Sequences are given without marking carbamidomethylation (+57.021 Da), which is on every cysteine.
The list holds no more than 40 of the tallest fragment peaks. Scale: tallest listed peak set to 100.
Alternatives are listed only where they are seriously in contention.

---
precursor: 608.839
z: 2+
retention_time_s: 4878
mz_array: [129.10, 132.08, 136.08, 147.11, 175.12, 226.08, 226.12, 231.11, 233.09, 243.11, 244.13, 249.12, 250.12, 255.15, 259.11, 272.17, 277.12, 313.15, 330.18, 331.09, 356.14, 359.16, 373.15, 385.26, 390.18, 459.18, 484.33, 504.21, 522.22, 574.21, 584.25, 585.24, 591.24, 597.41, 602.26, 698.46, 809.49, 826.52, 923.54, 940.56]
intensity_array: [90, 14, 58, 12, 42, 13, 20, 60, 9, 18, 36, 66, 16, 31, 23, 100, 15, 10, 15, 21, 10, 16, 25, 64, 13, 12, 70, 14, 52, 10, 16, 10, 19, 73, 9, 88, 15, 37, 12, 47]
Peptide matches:
1) EFNQTLVIPR: 0.99
Elemental formula: C55H89N15O16; Theoretical neutral mass: 1215.6612 Da; Bond coverage: 8 of 9; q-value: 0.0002
Ion assignments: [(175.12, "y1"), (243.11, "int NQ"), (249.12, "a2"), (255.15, "y2-NH3"), (259.11, "b2-H2O"), (272.17, "y2"), (277.12, "b2"), (373.15, "b3-H2O"), (385.26, "y3"), (390.18, "int FNQ"), (484.33, "y4"), (597.41, "y5"), (602.26, "b5-H2O"), (698.46, "y6"), (809.49, "y7-NH3"), (826.52, "y7"), (923.54, "y8-NH3"), (940.56, "y8")]

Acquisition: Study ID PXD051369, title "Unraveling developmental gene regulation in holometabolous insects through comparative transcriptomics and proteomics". Species of origin: Bombyx mori. Conditions of this sample: material: whole animal; time: egg, freshly laid (white); stage: egg. Protease for the digest: trypsin. Precursors were fragmented using HCD; instrument: Orbitrap Exploris 480.